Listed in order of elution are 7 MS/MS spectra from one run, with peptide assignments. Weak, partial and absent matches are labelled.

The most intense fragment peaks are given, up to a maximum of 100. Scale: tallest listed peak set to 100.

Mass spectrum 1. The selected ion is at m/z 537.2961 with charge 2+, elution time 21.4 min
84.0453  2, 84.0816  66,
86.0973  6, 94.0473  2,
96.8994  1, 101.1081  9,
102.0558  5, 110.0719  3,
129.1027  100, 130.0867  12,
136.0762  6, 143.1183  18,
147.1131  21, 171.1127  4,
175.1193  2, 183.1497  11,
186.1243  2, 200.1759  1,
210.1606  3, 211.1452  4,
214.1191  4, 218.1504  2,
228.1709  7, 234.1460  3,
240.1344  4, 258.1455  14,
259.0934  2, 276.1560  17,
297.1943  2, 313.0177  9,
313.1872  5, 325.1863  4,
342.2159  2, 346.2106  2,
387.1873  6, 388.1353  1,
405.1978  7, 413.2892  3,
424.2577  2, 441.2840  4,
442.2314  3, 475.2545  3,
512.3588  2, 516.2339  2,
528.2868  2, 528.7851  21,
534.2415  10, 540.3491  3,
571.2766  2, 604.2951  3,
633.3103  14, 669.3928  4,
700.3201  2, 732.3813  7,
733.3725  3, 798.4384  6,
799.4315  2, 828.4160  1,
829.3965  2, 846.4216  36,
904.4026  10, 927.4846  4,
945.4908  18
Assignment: KVNVVEQ[Deamidated]EK
Assignment confidence: very strong, 99%
PTMs: deamidation on Q7
Backbone bonds with an ion: 8 of 8
Assigned peaks: 84.0453 = E-18 immonium | 84.0816 = K-17 immonium | 101.1081 = a(1) | 102.0558 = E immonium | 129.1027 = y(1)-18 | 130.0867 = y(1)-17 | 147.1131 = y(1) | 186.1243 = internal VN-28 | 200.1759 = a(2) | 210.1606 = b(2)-18 | 211.1452 = b(2)-17 | 214.1191 = internal VN | 228.1709 = b(2) | 258.1455 = y(2)-18 | 259.0934 = internal EQ[Deamidated] | 276.1560 = y(2) | 313.1872 = internal VNV | 325.1863 = b(3)-17 | 342.2159 = b(3) | 387.1873 = y(3)-18 | 388.1353 = internal EQ[Deamidated]E | 405.1978 = y(3) | 413.2892 = a(4) | 424.2577 = b(4)-17 | 441.2840 = b(4) | 442.2314 = internal NVVE | 512.3588 = a(5) | 516.2339 = y(4)-18 | 528.2868 = precursor-18(2+) | 528.7851 = precursor-17(2+) | 534.2415 = y(4) | 540.3491 = b(5) | 633.3103 = y(5) | 669.3928 = b(6) | 732.3813 = y(6) | 798.4384 = b(7) | 828.4160 = y(7)-18 | 829.3965 = y(7)-17 | 846.4216 = y(7) | 927.4846 = b(8) | 945.4908 = y(8)

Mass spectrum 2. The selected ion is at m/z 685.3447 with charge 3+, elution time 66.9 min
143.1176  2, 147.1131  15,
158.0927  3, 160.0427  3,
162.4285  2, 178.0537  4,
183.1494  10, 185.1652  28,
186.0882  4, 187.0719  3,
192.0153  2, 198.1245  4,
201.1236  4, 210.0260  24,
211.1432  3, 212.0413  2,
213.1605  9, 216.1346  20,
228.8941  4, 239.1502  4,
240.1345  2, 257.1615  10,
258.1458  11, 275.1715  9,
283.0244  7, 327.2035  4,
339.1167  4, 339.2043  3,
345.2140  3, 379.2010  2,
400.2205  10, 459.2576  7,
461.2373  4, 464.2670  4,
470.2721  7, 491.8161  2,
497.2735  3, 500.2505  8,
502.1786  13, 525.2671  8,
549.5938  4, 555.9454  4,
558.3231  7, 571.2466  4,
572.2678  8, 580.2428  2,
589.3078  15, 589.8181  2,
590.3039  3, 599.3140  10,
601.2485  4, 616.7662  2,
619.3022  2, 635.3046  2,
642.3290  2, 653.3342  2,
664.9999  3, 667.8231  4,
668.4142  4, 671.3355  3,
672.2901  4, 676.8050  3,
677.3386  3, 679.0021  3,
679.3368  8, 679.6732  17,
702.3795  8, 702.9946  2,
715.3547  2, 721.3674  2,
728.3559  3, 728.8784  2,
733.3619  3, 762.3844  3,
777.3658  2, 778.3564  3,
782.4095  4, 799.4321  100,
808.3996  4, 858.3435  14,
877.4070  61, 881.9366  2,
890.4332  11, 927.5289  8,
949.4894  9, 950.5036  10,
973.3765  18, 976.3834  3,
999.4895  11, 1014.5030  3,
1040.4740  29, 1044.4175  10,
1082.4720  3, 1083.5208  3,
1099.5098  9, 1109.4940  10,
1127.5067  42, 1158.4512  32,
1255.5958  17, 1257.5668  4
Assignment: VRVDEYDYSKPIQGQ[Deamidated]QK
Assignment confidence: very strong, 98%
PTMs: deamidation on Q15
Backbone bonds with an ion: 11 of 16
Protein's organism: Mus musculus
Assigned peaks: 147.1131 = y(1) | 158.0927 = internal QG-28 | 183.1494 = internal PI-28 | 186.0882 = internal QG | 187.0719 = internal GQ[Deamidated] | 198.1245 = internal SK-18 | 211.1432 = internal PI | 216.1346 = internal SK | 239.1502 = b(2)-17 | 257.1615 = y(2)-18 | 258.1458 = y(2)-17 | 275.1715 = y(2) | 339.2043 = internal PIQ | 379.2010 = internal YSK | 400.2205 = y(7)(2+) | 461.2373 = y(4) | 464.2670 = y(8)(2+) | 470.2721 = b(4) | 500.2505 = internal RVDE | 525.2671 = internal PIQGQ[Deamidated] | 572.2678 = y(5)-17 | 599.3140 = b(5) | 619.3022 = b(10)-18(2+) | 667.8231 = b(11)-18(2+) | 679.3368 = precursor-18(3+) | 679.6732 = precursor-17(3+) | 702.3795 = y(6) | 728.3559 = y(12)(2+) | 762.3844 = b(6) | 782.4095 = y(7)-17 | 799.4321 = y(7) | 877.4070 = b(7) | 890.4332 = b(15)(2+) | 927.5289 = y(8) | 1040.4740 = b(8) | 1099.5098 = a(9) | 1109.4940 = b(9)-18 | 1127.5067 = b(9) | 1255.5958 = b(10)

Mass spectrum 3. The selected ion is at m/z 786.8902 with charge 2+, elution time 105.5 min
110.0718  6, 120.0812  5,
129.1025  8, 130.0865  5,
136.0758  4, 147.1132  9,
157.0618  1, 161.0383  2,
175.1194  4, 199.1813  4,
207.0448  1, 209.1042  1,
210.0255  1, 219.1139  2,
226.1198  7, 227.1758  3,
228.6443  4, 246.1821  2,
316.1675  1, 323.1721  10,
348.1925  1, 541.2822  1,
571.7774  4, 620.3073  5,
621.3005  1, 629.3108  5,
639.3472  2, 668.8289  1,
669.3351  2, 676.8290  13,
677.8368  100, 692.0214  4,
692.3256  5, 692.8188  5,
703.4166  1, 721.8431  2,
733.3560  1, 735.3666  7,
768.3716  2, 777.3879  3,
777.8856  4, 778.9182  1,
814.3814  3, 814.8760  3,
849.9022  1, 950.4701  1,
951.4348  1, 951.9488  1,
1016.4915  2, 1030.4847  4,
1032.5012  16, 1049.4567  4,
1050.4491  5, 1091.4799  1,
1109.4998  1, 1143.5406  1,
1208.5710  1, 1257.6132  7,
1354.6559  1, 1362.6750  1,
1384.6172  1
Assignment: FAPPQPAEPW[Dioxidation]SSVK
Assignment confidence: very weak, 35%
Assigned peaks: 120.0812 = F immonium | 129.1025 = y(1)-18 | 130.0865 = y(1)-17 | 147.1132 = y(1) | 219.1139 = b(2) | 226.1198 = internal PQ | 246.1821 = y(2) | 316.1675 = b(3) | 323.1721 = internal PPQ | 541.2822 = b(5) | 571.7774 = y(10)-18(2+) | 620.3073 = internal PPQPAE | 621.3005 = b(6)-17 | 629.3108 = y(11)(2+) | 668.8289 = y(12)-18(2+) | 669.3351 = y(12)-18(2+) isotope | 677.8368 = y(12)(2+) | 735.3666 = y(6) | 777.8856 = precursor-18(2+) | 1032.5012 = y(9) | 1143.5406 = y(10)-17 | 1257.6132 = y(11) | 1354.6559 = y(12)

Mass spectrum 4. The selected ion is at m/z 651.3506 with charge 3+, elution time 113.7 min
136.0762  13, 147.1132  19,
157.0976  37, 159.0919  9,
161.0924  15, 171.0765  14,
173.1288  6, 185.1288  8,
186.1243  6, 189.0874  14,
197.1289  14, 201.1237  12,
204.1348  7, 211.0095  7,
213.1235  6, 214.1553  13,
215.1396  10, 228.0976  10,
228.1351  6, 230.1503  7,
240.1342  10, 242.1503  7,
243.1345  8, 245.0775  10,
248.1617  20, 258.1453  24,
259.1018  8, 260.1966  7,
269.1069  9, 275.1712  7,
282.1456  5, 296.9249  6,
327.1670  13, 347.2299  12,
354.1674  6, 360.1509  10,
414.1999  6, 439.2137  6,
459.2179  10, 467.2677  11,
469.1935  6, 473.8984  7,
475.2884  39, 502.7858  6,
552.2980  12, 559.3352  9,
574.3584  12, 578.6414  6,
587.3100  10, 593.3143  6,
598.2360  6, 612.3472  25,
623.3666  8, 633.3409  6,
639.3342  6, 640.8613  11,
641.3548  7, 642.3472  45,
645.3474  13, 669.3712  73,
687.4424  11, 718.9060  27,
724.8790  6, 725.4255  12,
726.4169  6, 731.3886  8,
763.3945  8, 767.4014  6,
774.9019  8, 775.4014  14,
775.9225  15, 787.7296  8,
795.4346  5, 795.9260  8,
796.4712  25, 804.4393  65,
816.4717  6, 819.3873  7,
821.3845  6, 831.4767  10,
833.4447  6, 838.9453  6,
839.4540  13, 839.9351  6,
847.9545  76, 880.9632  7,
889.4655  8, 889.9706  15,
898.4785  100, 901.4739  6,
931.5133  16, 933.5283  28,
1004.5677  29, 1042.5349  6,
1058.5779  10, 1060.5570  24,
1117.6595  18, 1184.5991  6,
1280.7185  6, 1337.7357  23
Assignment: GVTSGNVGYLAHAIHQVTK
Assignment confidence: very strong, 99%
PTMs: none
Backbone bonds with an ion: 17 of 18
Protein's organism: Mus musculus
Peptide ends: one end was not made by the enzyme
Assigned peaks: 136.0762 = Y immonium | 147.1132 = y(1) | 157.0976 = b(2) | 161.0924 = internal TS-28 | 171.0765 = internal TS-18 | 173.1288 = internal VT-28 | 185.1288 = internal LA | 189.0874 = internal TS | 201.1237 = internal VT | 228.1351 = internal QV | 230.1503 = a(3) | 240.1342 = b(3)-18 | 248.1617 = y(2) | 258.1453 = b(3) | 327.1670 = b(4)-18 | 347.2299 = y(3) | 360.1509 = internal TSGN | 467.2677 = y(8)(2+) | 475.2884 = y(4) | 502.7858 = y(9)(2+) | 612.3472 = y(5) | 640.8613 = y(11)(2+) | 645.3474 = precursor-18(3+) | 669.3712 = y(12)(2+) | 718.9060 = y(13)(2+) | 725.4255 = y(6) | 775.9225 = y(14)(2+) | 795.4346 = y(15)-18(2+) | 795.9260 = y(15)-17(2+) | 796.4712 = y(7) | 804.4393 = y(15)(2+) | 838.9453 = y(16)-18(2+) | 847.9545 = y(16)(2+) | 889.4655 = y(17)-18(2+) | 889.9706 = y(17)-17(2+) | 898.4785 = y(17)(2+) | 933.5283 = y(8) | 1004.5677 = y(9) | 1117.6595 = y(10) | 1280.7185 = y(11) | 1337.7357 = y(12)

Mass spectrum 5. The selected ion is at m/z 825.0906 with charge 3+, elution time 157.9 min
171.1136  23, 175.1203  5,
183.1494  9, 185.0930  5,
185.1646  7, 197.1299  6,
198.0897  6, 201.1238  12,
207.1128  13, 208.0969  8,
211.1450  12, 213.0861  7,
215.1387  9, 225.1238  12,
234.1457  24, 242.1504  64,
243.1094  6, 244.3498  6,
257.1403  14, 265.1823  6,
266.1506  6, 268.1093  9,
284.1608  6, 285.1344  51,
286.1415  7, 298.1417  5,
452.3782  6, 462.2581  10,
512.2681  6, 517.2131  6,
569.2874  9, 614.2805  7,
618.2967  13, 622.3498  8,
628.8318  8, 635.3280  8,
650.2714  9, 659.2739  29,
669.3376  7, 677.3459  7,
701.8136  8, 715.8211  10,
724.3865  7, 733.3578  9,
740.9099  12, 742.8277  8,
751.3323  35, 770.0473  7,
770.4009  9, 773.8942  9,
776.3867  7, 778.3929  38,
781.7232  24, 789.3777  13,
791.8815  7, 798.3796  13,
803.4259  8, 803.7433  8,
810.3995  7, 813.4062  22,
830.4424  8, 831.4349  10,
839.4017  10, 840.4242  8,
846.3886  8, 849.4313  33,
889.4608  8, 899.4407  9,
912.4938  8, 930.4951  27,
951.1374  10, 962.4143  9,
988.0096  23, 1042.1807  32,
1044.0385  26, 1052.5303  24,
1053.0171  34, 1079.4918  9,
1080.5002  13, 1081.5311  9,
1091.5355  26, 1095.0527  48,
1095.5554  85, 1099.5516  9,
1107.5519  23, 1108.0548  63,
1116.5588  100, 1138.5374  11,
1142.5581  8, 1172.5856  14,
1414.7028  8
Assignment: LQQEN[Deamidated]SILRDALNQATSQVESK
Assignment confidence: very strong, 99%
PTMs: deamidation on N5
Backbone bonds with an ion: 13 of 21
Protein's organism: Mus musculus
Assigned peaks: 225.1238 = b(2)-17 | 234.1457 = y(2) | 242.1504 = b(2) | 462.2581 = y(4) | 614.2805 = b(5) | 635.3280 = b(11)(2+) | 677.3459 = y(6) | 773.8942 = y(14)(2+) | 778.3929 = y(7) | 830.4424 = y(15)(2+) | 849.4313 = y(8) | 930.4951 = y(17)(2+) | 988.0096 = y(18)(2+) | 1052.5303 = y(19)(2+) | 1091.5355 = y(10) | 1107.5519 = y(20)-18(2+) | 1108.0548 = y(20)-17(2+) | 1116.5588 = y(20)(2+)

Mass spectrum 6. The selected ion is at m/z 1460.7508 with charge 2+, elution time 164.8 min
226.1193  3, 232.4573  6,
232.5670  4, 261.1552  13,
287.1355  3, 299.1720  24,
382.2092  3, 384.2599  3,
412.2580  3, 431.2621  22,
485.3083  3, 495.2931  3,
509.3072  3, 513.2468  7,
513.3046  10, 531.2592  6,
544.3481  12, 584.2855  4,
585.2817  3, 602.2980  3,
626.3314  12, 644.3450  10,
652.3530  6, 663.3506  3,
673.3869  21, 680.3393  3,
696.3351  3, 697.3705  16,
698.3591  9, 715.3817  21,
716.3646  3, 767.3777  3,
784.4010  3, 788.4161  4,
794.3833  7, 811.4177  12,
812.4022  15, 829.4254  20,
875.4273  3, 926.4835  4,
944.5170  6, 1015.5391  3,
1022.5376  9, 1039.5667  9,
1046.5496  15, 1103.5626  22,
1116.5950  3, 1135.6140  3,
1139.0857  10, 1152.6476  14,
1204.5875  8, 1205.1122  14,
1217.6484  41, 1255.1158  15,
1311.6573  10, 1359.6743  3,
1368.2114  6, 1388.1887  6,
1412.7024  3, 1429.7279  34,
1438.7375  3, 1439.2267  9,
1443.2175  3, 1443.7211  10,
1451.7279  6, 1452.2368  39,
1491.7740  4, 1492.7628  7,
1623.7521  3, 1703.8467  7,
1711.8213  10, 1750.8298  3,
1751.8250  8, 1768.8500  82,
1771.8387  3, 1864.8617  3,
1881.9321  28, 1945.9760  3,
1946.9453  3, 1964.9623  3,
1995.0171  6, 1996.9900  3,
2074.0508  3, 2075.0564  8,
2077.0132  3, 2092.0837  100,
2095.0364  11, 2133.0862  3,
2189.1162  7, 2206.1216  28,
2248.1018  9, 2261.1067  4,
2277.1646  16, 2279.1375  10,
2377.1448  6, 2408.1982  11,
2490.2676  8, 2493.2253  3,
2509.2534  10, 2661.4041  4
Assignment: GQILTMANPIIGN[Ammonia-loss]GGAPDTTARDELGLNK
Assignment confidence: moderate, 70%
Assigned peaks: 226.1193 = internal GAP | 261.1552 = y(2) | 299.1720 = b(3) | 384.2599 = a(4) | 412.2580 = b(4) | 431.2621 = y(4) | 485.3083 = a(5) | 495.2931 = b(5)-18 | 513.3046 = b(5) | 544.3481 = y(5) | 626.3314 = b(6)-18 | 644.3450 = b(6) | 673.3869 = y(6) | 697.3705 = b(7)-18 | 698.3591 = b(7)-17 | 715.3817 = b(7) | 788.4161 = y(7) | 811.4177 = b(8)-18 | 812.4022 = b(8)-17 | 829.4254 = b(8) | 926.4835 = b(9) | 944.5170 = y(8) | 1015.5391 = y(9) | 1022.5376 = b(10)-17 | 1039.5667 = b(10) | 1046.5496 = y(21)(2+) | 1103.5626 = y(22)(2+) | 1116.5950 = y(10) | 1135.6140 = b(11)-17 | 1139.0857 = y(23)(2+) | 1152.6476 = b(11) | 1204.5875 = y(24)(2+) | 1217.6484 = y(11) | 1255.1158 = y(25)(2+) | 1311.6573 = y(26)(2+) | 1359.6743 = y(27)-17(2+) | 1368.2114 = y(27)(2+) | 1412.7024 = y(13)-17 | 1429.7279 = y(13) | 1451.7279 = precursor-18(2+) | 1452.2368 = precursor-17(2+) | 1491.7740 = b(16) | 1703.8467 = b(18) | 1711.8213 = y(17) | 1750.8298 = y(18)-18 | 1751.8250 = y(18)-17 | 1768.8500 = y(18) | 1881.9321 = y(19) | 1995.0171 = y(20) | 2074.0508 = y(21)-18 | 2075.0564 = y(21)-17 | 2092.0837 = y(21) | 2133.0862 = b(22) | 2189.1162 = y(22)-17 | 2206.1216 = y(22) | 2248.1018 = b(23) | 2277.1646 = y(23) | 2377.1448 = b(24) | 2408.1982 = y(24) | 2490.2676 = b(25) | 2509.2534 = y(25)

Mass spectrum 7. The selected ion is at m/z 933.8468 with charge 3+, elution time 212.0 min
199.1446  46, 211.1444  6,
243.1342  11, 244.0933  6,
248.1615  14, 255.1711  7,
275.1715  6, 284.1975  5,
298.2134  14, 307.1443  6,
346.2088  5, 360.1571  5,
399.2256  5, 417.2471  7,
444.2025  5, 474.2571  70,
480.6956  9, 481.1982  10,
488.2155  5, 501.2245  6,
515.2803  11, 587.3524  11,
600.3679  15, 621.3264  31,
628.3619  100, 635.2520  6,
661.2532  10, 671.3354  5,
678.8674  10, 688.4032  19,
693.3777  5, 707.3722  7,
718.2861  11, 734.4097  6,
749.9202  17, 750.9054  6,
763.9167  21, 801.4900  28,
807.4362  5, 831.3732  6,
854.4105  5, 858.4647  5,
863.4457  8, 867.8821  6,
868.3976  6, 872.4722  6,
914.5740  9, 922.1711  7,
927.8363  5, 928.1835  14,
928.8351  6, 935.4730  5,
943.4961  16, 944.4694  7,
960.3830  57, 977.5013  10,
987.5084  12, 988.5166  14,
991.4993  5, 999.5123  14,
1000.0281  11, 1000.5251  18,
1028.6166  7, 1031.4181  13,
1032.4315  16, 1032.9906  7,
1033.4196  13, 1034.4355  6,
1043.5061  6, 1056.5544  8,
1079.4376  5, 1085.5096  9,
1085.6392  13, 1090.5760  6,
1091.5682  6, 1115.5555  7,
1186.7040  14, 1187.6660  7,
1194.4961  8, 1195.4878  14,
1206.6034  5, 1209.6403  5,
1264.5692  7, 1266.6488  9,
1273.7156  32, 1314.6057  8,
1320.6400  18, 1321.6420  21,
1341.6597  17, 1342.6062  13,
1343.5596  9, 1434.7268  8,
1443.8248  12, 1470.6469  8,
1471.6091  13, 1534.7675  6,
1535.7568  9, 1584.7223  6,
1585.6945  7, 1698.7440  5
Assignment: [Formyl]-ILESDRKEPLFGISTGNIITGLAAGAK
Assignment confidence: moderate, 75%
Assigned peaks: 255.1711 = b(2) | 275.1715 = y(3) | 346.2088 = y(4) | 417.2471 = y(5) | 488.2155 = internal ESDR | 587.3524 = y(7) | 628.3619 = y(14)-18(2+) | 678.8674 = b(11)(2+) | 688.4032 = y(8) | 707.3722 = b(12)(2+) | 763.9167 = b(13)(2+) | 801.4900 = y(9) | 807.4362 = b(14)(2+) | 914.5740 = y(10) | 927.8363 = precursor-18(3+) | 928.1835 = precursor-17(3+) | 943.4961 = b(17)(2+) | 991.4993 = b(18)-17(2+) | 999.5123 = b(8) | 1000.0281 = b(18)(2+) | 1000.5251 = b(18)(2+) isotope | 1028.6166 = y(11) | 1056.5544 = b(19)(2+) | 1085.6392 = y(12) | 1209.6403 = b(10) | 1273.7156 = y(14) | 1443.8248 = y(16)

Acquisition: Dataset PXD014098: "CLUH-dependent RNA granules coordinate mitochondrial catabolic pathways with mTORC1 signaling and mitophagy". Species sampled: Mus musculus. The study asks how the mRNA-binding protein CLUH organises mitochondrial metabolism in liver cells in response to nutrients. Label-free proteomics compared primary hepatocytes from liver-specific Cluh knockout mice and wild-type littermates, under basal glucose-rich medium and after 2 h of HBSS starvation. Digestion enzyme: trypsin. Mass spectrometer: Q Exactive. Fragmentation method: HCD.